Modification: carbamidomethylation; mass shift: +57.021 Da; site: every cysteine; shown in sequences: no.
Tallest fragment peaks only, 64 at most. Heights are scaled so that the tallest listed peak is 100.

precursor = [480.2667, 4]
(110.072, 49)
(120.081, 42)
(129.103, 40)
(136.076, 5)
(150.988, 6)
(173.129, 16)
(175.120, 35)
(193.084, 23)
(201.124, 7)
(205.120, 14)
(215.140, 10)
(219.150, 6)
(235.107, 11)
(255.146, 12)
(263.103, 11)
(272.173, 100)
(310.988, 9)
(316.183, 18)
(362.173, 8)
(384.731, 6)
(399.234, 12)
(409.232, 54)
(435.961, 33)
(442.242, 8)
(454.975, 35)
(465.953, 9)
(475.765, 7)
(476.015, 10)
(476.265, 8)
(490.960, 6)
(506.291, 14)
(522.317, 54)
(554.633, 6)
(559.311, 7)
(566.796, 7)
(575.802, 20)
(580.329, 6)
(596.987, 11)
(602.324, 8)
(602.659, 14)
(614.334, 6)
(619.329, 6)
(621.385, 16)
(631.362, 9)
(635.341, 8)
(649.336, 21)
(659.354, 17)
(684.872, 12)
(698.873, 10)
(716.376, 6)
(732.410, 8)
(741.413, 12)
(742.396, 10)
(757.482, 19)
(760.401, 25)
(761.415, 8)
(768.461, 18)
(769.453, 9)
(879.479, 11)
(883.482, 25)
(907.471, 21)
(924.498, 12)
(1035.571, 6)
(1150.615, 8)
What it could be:
1. LERPYTFKDFVLHPR | high
Mods: none; Elemental formula: C91H136N24O22; Calculated monoisotopic mass: 1917.0261 Da; Bond coverage: 13 of 14; Protein: E3 ubiquitin-protein ligase NEDD4 (NEDD4, P46934); Protein positions: 539-553; Species: Homo sapiens; Precursor neutral mass: 1917.038 Da
Annotation:
(110.072, 49) = imm(H)
(120.081, 42) = imm(F)
(129.103, 40) = n/a
(136.076, 5) = imm(Y)
(150.988, 6) = n/a
(173.129, 16) = n/a
(175.120, 35) = y(1)
(193.084, 23) = n/a
(201.124, 7) = n/a
(205.120, 14) = y(3)(2+)
(215.140, 10) = a(2)
(219.150, 6) = n/a
(235.107, 11) = internal DF-CO
(255.146, 12) = y(2)-NH3
(263.103, 11) = internal DF
(272.173, 100) = y(2)
(310.988, 9) = n/a
(316.183, 18) = n/a
(362.173, 8) = internal PYT
(384.731, 6) = y(6)(2+)
(399.234, 12) = b(3)
(409.232, 54) = y(3)
(435.961, 33) = n/a
(442.242, 8) = y(7)(2+)
(454.975, 35) = n/a
(465.953, 9) = n/a
(475.765, 7) = precursor-H2O(4+)
(476.015, 10) = precursor-H2O(4+) M+1
(476.265, 8) = precursor-H2O(4+) M+2
(490.960, 6) = n/a
(506.291, 14) = y(8)(2+)
(522.317, 54) = y(4)
(554.633, 6) = n/a
(559.311, 7) = y(13)(3+)
(566.796, 7) = b(9)-H2O(2+)
(575.802, 20) = b(9)(2+)
(580.329, 6) = n/a
(596.987, 11) = n/a
(602.324, 8) = y(14)(3+)
(602.659, 14) = y(14)(3+) M+1
(614.334, 6) = n/a
(619.329, 6) = n/a
(621.385, 16) = y(5)
(631.362, 9) = a(5)
(635.341, 8) = n/a
(649.336, 21) = b(10)(2+)
(659.354, 17) = b(5)
(684.872, 12) = n/a
(698.873, 10) = b(11)(2+)
(716.376, 6) = n/a
(732.410, 8) = a(6)
(741.413, 12) = n/a
(742.396, 10) = b(6)-H2O
(757.482, 19) = n/a
(760.401, 25) = b(6)
(761.415, 8) = n/a
(768.461, 18) = y(6)
(769.453, 9) = n/a
(879.479, 11) = a(7)
(883.482, 25) = y(7)
(907.471, 21) = b(7)
(924.498, 12) = n/a
(1035.571, 6) = b(8)
(1150.615, 8) = n/a

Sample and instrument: Taxon: Homo sapiens. Cleaved with trypsin. Tandem mass spectra were obtained by HCD.